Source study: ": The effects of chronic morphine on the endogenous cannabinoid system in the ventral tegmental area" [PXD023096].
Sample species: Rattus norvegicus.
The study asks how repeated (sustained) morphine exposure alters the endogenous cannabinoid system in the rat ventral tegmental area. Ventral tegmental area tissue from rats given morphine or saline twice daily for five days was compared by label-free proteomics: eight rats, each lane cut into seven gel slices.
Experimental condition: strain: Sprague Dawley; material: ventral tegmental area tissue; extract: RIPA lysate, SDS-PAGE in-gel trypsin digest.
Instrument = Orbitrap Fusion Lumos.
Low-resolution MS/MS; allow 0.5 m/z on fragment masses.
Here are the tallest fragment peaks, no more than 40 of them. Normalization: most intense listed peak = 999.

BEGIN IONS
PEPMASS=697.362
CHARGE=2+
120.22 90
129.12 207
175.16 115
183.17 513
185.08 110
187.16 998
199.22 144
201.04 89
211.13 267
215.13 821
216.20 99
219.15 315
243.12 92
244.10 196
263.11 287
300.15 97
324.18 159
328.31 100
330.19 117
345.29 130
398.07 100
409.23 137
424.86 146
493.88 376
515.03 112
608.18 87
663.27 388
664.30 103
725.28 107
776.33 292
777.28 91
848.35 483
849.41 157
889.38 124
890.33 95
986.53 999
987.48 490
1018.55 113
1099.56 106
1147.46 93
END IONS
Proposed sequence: T[Phospho]IIPLISQCTPK
How sure: 99%
PTMs: phosphorylation on T1
Explained intensity: 43%
Cleavages seen: 7 of 11
Organism: Rattus norvegicus
Measured neutral mass: 1392.709 Da
Peak labels:
  986.53 y9
  987.48 y9 isotope
  848.35 b8-98
  663.27 y6
  493.88 y9^2+
  776.33 y7
  129.12 y1-18
  244.10 y2
  849.41 b8-98 isotope
  345.29 y3
  889.38 y8
  1099.56 y10
  664.30 y6 isotope
  777.28 y7 isotope